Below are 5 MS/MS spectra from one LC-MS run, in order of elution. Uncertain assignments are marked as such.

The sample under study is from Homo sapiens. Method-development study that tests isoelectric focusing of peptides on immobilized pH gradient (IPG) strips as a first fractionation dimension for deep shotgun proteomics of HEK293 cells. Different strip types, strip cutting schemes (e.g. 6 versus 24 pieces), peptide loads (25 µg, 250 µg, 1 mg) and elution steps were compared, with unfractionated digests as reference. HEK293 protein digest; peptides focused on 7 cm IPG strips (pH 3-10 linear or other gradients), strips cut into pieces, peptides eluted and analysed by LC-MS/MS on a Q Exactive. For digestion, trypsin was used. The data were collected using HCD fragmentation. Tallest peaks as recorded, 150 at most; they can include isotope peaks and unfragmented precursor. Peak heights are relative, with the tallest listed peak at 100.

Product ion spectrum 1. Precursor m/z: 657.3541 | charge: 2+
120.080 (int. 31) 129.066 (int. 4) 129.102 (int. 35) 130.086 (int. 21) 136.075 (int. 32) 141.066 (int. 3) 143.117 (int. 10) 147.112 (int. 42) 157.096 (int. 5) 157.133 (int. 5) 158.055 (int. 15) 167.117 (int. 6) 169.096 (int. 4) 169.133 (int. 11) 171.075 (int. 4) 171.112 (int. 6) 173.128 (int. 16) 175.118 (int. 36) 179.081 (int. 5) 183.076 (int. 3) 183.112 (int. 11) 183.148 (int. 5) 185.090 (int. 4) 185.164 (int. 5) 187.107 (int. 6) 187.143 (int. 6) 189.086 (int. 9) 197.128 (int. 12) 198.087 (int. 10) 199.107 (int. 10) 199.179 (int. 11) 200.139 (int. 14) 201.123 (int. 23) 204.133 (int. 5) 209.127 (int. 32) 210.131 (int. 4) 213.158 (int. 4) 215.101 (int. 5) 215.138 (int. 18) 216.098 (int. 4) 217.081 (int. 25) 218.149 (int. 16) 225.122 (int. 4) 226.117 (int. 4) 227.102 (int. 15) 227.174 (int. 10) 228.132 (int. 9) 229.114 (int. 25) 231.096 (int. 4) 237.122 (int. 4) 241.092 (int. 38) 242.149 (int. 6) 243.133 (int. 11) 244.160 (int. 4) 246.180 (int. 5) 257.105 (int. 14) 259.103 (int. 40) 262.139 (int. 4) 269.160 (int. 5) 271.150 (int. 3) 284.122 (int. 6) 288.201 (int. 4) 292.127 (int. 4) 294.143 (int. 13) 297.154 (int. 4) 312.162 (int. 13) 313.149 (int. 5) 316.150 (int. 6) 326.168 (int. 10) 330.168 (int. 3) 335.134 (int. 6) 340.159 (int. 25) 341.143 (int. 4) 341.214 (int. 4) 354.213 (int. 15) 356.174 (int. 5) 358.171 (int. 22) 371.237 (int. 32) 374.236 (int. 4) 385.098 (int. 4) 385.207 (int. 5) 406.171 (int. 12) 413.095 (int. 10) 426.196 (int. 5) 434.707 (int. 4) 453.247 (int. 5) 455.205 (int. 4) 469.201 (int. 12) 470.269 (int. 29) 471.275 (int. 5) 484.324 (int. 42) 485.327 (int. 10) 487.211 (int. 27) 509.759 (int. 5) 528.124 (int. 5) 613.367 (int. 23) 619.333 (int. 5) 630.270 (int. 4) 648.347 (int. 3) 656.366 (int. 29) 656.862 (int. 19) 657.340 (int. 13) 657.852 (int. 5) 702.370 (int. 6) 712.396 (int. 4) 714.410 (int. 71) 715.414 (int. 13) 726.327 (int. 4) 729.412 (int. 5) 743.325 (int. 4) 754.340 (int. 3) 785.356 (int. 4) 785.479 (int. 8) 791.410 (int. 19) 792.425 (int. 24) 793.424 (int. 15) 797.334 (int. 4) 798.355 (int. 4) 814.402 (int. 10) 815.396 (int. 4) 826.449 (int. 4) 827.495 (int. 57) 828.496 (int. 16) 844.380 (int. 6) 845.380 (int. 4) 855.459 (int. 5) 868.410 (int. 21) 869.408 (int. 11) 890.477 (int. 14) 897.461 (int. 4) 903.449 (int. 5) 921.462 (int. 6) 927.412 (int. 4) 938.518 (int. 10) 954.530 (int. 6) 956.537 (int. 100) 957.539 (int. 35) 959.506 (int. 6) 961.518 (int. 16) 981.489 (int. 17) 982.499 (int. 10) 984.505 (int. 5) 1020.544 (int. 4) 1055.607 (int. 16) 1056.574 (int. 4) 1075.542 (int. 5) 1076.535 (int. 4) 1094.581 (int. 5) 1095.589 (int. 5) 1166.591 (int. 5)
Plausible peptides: {"[Carbamyl]-NTVEITELPVR": "99%"}
Error: -3.8 ppm
Protein match: DNA topoisomerase 2-beta (TOP2B, Q02880)
Residues the ladder does not order: P9-V10
Interpreted peaks:
175.118 y1 +R
371.237 y3 +PV
484.324 y4 +L
613.367 y5 +E
714.410 y6 +T
827.495 y7 +I
956.537 y8 +E
1055.607 y9 +V
158.055 b1 +[Carbamyl]-N
259.103 b2 +T
358.171 b3 +V
487.211 b4 +E
354.213 y3-NH3
938.518 y8-H2O
241.092 b2-H2O
340.159 b3-H2O
341.143 b3-NH3
469.201 b4-H2O
648.347 p-H2O++
169.133 int(PV-CO)
173.128 int(TV-CO)
183.112 int(TV-H2O)
187.143 int(IT-CO)
197.128 int(PV)
201.123 int(TV)
215.138 int(IT)
225.122 int(EI-H2O)
231.096 int(TE)
243.133 int(EI)
485.327 y4 isotope
715.414 y6 isotope
828.496 y7 isotope
957.539 y8 isotope

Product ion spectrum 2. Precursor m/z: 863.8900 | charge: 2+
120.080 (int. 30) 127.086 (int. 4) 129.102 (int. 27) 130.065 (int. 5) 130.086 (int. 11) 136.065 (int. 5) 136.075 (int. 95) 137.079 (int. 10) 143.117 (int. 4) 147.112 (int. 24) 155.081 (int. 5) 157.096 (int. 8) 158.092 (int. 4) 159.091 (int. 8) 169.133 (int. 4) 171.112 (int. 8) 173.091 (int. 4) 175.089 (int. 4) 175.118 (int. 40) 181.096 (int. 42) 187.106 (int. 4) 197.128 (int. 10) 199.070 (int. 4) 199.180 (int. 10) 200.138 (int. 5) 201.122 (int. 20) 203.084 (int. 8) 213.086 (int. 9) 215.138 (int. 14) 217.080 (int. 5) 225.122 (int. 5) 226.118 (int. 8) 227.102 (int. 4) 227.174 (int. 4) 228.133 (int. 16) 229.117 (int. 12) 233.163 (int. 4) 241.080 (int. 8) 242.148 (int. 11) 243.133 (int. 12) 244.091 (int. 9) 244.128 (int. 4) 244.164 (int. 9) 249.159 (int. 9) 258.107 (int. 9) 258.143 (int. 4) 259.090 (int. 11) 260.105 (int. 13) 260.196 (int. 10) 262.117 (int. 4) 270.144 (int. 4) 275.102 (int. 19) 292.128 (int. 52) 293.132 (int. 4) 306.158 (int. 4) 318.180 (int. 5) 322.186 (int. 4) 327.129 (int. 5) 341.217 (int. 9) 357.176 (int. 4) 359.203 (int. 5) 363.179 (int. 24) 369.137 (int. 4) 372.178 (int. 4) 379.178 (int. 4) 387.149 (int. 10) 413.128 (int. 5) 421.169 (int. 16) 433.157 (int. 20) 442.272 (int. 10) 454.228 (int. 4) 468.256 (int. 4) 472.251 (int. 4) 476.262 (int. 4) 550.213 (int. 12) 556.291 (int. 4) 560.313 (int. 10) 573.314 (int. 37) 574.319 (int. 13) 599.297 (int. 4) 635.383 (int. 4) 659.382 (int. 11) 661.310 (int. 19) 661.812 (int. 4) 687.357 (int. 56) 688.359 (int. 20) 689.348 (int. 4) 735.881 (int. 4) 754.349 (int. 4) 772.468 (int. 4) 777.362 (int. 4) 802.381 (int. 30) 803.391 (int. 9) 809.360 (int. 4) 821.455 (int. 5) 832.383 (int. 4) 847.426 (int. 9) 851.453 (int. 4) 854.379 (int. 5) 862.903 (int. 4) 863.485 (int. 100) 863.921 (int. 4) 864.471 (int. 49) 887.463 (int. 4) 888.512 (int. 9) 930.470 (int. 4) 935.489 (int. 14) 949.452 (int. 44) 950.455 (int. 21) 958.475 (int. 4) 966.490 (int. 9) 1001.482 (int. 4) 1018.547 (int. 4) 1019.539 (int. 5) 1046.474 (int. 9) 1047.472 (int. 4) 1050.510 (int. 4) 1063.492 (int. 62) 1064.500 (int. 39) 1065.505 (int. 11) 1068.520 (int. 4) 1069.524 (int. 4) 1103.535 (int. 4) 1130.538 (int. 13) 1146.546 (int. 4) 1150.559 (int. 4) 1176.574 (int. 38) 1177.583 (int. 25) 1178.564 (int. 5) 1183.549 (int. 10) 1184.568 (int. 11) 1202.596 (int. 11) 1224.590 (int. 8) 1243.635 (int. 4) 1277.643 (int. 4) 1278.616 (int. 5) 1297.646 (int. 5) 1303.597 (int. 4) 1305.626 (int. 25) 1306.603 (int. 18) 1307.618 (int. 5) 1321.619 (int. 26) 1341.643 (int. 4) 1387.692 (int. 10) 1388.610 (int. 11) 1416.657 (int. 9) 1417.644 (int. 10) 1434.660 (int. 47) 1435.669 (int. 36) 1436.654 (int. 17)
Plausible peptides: {"YQEELNFDNPLGMR selected as M+1": "90%"}
Protein match: Ubiquitin carboxyl-terminal hydrolase 15 (USP15, Q9Y4E8)
Residues the ladder does not order: Y1-Q2
Interpreted peaks:
175.118 y1 +R
306.158 y2 +M
363.179 y3 +G
476.262 y4 +L
573.314 y5 +P
687.357 y6 +N
802.381 y7 +D
949.452 y8 +F
1063.492 y9 +N
1176.574 y10 +L
1305.626 y11 +E
1434.660 y12 +E
292.128 b2 +YQ
421.169 b3 +E
550.213 b4 +E
158.092 y1-NH3
556.291 y5-NH3
1046.474 y9-NH3
1416.657 y12-H2O
1417.644 y12-NH3
275.102 b2-NH3
143.117 int(LG-CO)
171.112 int(LG)
200.138 int(LN-CO)
215.138 int(EL-CO)
225.122 int(EL-H2O)
228.133 int(LN)
241.080 int(EE-H2O)
243.133 int(EL)
258.107 int(QE)
259.090 int(EE)
262.117 int(NF)
327.129 int(DNP)
357.176 int(ELN)
369.137 int(QEE-H2O)
387.149 int(QEE)
120.080 imm(F)
136.075 imm(Y)
137.079 imm(Y) isotope
293.132 b2 isotope
574.319 y5 isotope
688.359 y6 isotope
803.391 y7 isotope
950.455 y8 isotope
1047.472 y9-NH3 isotope
1064.500 y9 isotope
1065.505 y9 2nd isotope
1177.583 y10 isotope
1435.669 y12 isotope

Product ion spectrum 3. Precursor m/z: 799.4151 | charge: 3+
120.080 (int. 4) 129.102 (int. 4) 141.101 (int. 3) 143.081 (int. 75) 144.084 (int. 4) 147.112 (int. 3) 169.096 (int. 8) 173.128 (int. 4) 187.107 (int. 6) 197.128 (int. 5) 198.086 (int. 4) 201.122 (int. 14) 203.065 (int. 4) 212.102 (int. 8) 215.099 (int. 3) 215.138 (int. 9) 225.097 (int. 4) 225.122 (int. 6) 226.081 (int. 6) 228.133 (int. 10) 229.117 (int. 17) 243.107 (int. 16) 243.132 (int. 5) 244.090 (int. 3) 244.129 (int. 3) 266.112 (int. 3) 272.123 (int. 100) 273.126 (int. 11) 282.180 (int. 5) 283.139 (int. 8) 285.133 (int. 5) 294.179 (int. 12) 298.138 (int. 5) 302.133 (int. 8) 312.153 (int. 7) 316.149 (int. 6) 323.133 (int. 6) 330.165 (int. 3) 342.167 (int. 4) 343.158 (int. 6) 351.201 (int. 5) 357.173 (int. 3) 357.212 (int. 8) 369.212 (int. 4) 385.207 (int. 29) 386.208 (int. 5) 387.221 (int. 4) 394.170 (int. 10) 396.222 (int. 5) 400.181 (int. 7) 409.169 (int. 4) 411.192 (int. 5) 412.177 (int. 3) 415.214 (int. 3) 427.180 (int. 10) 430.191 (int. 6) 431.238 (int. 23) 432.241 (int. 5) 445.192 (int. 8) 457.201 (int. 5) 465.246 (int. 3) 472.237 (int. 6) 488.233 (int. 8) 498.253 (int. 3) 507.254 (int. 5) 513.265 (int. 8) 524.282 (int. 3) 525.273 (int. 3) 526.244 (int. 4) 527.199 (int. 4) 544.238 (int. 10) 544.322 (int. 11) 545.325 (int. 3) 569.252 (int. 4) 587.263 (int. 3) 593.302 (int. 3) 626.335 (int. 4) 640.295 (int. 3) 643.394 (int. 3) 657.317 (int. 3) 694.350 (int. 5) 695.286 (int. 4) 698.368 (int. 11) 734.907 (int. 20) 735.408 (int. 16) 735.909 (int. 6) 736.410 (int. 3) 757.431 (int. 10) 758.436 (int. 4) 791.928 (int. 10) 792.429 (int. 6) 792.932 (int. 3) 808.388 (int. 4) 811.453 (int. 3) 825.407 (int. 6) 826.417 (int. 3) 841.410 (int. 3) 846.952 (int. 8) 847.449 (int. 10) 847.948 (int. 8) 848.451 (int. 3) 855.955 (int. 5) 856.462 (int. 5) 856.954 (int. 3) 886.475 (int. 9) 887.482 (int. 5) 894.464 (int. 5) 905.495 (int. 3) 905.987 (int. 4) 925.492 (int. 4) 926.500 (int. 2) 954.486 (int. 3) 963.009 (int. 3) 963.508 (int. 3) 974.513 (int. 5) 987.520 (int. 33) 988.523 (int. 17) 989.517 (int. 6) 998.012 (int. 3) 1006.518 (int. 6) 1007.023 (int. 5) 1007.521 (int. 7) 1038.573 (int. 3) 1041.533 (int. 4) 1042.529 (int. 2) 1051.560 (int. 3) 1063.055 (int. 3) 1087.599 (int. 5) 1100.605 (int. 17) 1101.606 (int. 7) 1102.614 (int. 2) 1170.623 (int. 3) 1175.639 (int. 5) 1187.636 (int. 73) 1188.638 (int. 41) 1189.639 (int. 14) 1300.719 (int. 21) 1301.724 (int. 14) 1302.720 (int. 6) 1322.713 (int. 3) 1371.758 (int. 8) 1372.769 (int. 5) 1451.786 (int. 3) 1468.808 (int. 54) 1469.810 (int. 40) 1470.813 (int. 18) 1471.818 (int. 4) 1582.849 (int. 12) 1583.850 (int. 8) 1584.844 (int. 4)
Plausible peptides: {"[Carbamyl]-VELSDVQNPAISITENVLHFK": "99%"}
Error: -6.2 ppm
Protein match: Very-long-chain (3R)-3-hydroxyacyl-CoA dehydratase 3 (HACD3, Q9P035)
Residues the ladder does not order: none
Interpreted peaks:
147.112 y1 +K
294.179 y2 +F
431.238 y3 +H
544.322 y4 +L
643.394 y5 +V
757.431 y6 +N
886.475 y7 +E
987.520 y8 +T
1100.605 y9 +I
1187.636 y10 +S
1300.719 y11 +I
1371.758 y12 +A
1468.808 y13 +P
734.907 y13++
1582.849 y14 +N
791.928 y14++
855.955 y15++ +Q
905.495 y16++ +V
963.009 y17++ +D
1006.518 y18++ +S
1063.055 y19++ +L
143.081 b1 +[Carbamyl]-V
272.123 b2 +E
385.207 b3 +L
472.237 b4 +S
587.263 b5 +D
129.102 y1-H2O
1451.786 y13-NH3
846.952 y15-H2O++
847.449 y15-NH3++
954.486 y17-NH3++
998.012 y18-NH3++
569.252 b5-H2O
244.129 a2
357.212 a3
141.101 int(PA-CO)
169.096 int(PA)
173.128 int(LS-CO)
197.128 int(IT-H2O)
201.122 int(LS)
203.065 int(SD)
212.102 int(NP)
215.138 int(IT)
225.122 int(EL-H2O)
226.081 int(EN-H2O)
228.133 int(VQ)
243.107 int(QN)
243.132 int(EL)
244.090 int(EN)
282.180 int(PAI)
283.139 int(NPA)
285.133 int(HF)
298.138 int(LSD-H2O)
302.133 int(SDV)
312.153 int(ELS-H2O)
316.149 int(LSD)
330.165 int(ELS)
343.158 int(DVQ)
369.212 int(PAIS)
396.222 int(NPAI)
415.214 int(LSDV)
430.191 int(SDVQ)
445.192 int(ELSD)
457.201 int(DVQN)
120.080 imm(F)
144.084 b1 isotope
273.126 b2 isotope
386.208 b3 isotope
432.241 y3 isotope
545.325 y4 isotope
735.408 y13++ isotope
735.909 y13++ 2nd isotope
736.410 y13++ 3rd isotope
758.436 y6 isotope
792.429 y14++ isotope
792.932 y14++ 2nd isotope
847.948 y15-NH3++ isotope
848.451 y15-NH3++ 2nd isotope
856.462 y15++ isotope
887.482 y7 isotope
963.508 y17++ isotope
988.523 y8 isotope
1007.023 y18++ isotope
1007.521 y18++ 2nd isotope
1101.606 y9 isotope
1102.614 y9 2nd isotope
1188.638 y10 isotope
1189.639 y10 2nd isotope
1301.724 y11 isotope
1302.720 y11 2nd isotope
1372.769 y12 isotope
1469.810 y13 isotope
1470.813 y13 2nd isotope
1471.818 y13 3rd isotope
1583.850 y14 isotope
1584.844 y14 2nd isotope

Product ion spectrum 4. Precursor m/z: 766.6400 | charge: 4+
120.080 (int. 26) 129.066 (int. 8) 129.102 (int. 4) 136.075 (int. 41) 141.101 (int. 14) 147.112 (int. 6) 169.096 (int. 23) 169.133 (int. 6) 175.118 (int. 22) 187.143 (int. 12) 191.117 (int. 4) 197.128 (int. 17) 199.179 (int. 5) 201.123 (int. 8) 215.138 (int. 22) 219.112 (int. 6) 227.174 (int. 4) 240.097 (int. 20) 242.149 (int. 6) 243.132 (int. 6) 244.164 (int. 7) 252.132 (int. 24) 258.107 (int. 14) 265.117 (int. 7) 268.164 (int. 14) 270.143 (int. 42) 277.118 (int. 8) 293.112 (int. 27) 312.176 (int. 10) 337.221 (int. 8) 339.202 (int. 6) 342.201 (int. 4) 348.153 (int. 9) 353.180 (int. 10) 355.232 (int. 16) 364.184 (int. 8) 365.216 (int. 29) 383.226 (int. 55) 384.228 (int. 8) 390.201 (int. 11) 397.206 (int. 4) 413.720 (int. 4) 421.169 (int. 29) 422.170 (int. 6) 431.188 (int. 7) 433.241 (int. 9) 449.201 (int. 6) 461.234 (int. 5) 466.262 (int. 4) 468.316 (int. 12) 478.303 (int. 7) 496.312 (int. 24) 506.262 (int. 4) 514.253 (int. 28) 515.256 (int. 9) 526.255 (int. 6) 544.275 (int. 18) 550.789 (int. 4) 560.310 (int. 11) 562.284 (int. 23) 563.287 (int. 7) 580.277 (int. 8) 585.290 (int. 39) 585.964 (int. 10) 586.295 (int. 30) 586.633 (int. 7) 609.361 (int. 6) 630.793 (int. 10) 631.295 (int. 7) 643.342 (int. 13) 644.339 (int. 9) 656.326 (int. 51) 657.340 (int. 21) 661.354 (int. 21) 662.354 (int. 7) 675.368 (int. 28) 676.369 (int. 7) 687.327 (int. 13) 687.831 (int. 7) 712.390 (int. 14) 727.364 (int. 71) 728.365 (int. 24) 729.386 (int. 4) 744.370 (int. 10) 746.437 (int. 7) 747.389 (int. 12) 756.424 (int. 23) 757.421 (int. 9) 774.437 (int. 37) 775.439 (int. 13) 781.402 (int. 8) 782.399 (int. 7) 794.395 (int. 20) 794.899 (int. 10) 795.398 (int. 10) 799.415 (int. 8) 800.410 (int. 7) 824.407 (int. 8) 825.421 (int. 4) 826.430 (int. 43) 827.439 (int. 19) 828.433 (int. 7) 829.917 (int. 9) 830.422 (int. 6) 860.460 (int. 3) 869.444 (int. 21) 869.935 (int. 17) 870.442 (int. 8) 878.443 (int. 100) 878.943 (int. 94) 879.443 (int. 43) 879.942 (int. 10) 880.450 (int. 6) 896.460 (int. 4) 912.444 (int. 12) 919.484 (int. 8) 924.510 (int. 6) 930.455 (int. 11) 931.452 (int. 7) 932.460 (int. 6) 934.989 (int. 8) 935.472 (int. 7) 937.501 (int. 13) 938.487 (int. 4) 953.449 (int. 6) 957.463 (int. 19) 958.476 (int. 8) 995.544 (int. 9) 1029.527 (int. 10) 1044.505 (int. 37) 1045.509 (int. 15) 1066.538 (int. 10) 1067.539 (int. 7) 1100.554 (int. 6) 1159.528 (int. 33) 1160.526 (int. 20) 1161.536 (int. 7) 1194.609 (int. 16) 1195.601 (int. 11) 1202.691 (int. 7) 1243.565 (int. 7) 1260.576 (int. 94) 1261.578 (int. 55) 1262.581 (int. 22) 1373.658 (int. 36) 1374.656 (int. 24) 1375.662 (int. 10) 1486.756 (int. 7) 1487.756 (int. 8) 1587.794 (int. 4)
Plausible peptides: {"LTAFELVYEQIPATLITDSMVAAAMAHR selected as M+1": "65%", "LTAFELVYEQ[Deamidated]IPATLITDSMVAAAMAHR": "25%"}
The extra dalton could be deamidation or an isotope peak.
Protein match: Methylthioribose-1-phosphate isomerase (MRI1, Q9BV20)
Interpreted peaks, taking the likeliest candidate:
175.118 y1 +R
312.176 y2 +H
514.253 y4 +MA
585.290 y5 +A
656.326 y6 +A
727.364 y7 +A
364.184 y7++
826.430 y8 +V
413.720 y8++
957.463 y9 +M
1044.505 y10 +S
1159.528 y11 +D
1260.576 y12 +T
630.793 y12++
1373.658 y13 +I
687.327 y13++
1486.756 y14 +L
1587.794 y15 +T
794.395 y15++
829.917 y16++ +A
878.443 y17++ +P
585.964 y17+++
934.989 y18++ +I
215.138 b2 +LT
433.241 b4 +AF
562.284 b5 +E
675.368 b6 +L
774.437 b7 +V
937.501 b8 +Y
1066.538 b9 +E
1194.609 b10 +Q
869.444 y17-H2O++
197.128 b2-H2O
268.164 b3-H2O
544.275 b5-H2O
756.424 b7-H2O
919.484 b8-H2O
187.143 a2
746.437 a7
141.101 int(PA-CO)
169.096 int(PA)
191.117 int(AF-CO)
199.179 int(LI-CO)
219.112 int(AF)
227.174 int(LI)
240.097 int(EQ-H2O)
242.149 int(QI)
243.132 int(EL)
252.132 int(PAT-H2O)
258.107 int(EQ)
265.117 int(YE-CO)
270.143 int(PAT)
277.118 int(FE)
293.112 int(YE)
339.202 int(QIP)
342.201 int(ELV)
348.153 int(AFE)
383.226 int(IPAT)
390.201 int(FEL)
421.169 int(YEQ)
449.201 int(TAFE)
461.234 int(AFEL)
496.312 int(PATLI)
120.080 imm(F)
136.075 imm(Y)
384.228 int(IPAT) isotope
422.170 int(YEQ) isotope
515.256 y4 isotope
563.287 b5 isotope
586.295 y17+++ isotope
586.633 y17+++ 2nd isotope
631.295 y12++ isotope
676.369 b6 isotope
687.831 y13++ isotope
728.365 y7 isotope
757.421 b7-H2O isotope
775.439 b7 isotope
794.899 y15++ isotope
795.398 y15++ 2nd isotope
827.439 y8 isotope
830.422 y16++ isotope
878.943 y17++ isotope
879.443 y17++ 2nd isotope
879.942 y17++ 3rd isotope
1045.509 y10 isotope
1067.539 b9 isotope
1160.526 y11 isotope
1161.536 y11 2nd isotope
1261.578 y12 isotope
1262.581 y12 2nd isotope
1374.656 y13 isotope
1375.662 y13 2nd isotope
1487.756 y14 isotope

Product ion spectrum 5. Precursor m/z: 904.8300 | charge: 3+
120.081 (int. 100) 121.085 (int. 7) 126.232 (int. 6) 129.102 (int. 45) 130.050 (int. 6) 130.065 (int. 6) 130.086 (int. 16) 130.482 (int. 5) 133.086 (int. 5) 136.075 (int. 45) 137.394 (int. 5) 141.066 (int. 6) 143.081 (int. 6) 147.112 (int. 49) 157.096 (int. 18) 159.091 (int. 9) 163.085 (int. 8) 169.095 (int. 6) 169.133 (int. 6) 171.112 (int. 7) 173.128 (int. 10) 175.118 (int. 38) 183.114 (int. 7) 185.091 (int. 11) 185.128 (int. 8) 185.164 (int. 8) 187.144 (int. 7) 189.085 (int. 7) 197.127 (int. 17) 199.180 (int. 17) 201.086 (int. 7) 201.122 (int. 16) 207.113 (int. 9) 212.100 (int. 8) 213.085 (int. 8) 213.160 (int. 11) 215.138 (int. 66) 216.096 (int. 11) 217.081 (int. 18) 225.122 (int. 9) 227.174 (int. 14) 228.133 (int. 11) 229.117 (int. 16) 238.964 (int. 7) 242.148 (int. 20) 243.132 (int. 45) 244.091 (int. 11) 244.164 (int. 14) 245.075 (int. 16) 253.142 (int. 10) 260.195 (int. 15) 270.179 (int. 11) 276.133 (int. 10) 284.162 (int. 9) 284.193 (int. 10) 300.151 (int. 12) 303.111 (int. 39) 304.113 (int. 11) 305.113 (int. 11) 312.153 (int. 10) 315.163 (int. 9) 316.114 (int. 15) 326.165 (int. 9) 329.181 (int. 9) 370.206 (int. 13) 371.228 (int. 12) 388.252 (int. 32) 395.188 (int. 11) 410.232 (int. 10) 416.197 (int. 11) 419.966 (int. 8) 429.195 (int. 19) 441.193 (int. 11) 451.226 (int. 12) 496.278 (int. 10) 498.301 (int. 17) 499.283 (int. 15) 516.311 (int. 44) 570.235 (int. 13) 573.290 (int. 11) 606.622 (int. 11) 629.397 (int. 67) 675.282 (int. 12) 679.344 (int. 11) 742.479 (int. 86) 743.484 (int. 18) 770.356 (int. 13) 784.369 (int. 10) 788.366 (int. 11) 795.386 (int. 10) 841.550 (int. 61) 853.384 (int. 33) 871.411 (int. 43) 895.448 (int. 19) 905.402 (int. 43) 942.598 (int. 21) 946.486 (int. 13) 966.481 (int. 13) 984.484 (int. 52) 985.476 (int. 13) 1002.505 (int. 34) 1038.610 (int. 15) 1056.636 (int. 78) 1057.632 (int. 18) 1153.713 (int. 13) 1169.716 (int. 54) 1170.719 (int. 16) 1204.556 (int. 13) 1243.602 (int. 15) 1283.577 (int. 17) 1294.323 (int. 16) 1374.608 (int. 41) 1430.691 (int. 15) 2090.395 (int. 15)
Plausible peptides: {"ELTDESLTLLEADILNTVLLQQLK": "99%"}
Error: -6.0 ppm
Protein match: UBX domain-containing protein 2B (UBXN2B, Q14CS0)
Residues the ladder does not order: E1-L2, T3-S6, T8-L9, L10-D13
Interpreted peaks:
147.112 y1 +K
260.195 y2 +L
388.252 y3 +Q
516.311 y4 +Q
629.397 y5 +L
742.479 y6 +L
841.550 y7 +V
942.598 y8 +T
1056.636 y9 +N
1169.716 y10 +L
243.132 b2 +EL
675.282 b6
788.366 b7 +L
1002.505 b9 +TL
1430.691 b13
129.102 y1-H2O
130.086 y1-NH3
371.228 y3-NH3
498.301 y4-H2O
499.283 y4-NH3
1038.610 y9-H2O
225.122 b2-H2O
326.165 b3-H2O
441.193 b4-H2O
570.235 b5-H2O
770.356 b7-H2O
871.411 b8-H2O
984.484 b9-H2O
215.138 a2
173.128 int(SL-CO)
183.114 int(SL-H2O)
185.164 int(VL-CO)
189.085 int(TD-CO)
199.180 int(LL-CO)
201.086 int(EA)
201.122 int(SL)
213.160 int(VL)
216.096 int(NT)
217.081 int(TD)
227.174 int(LL)
228.133 int(LN)
229.117 int(DI)
242.148 int(LQ)
245.075 int(DE)
315.163 int(NTV)
316.114 int(EAD)
329.181 int(LNT)
370.206 int(LQQ)
429.195 int(LEAD)
743.484 y6 isotope
1057.632 y9 isotope
1170.719 y10 isotope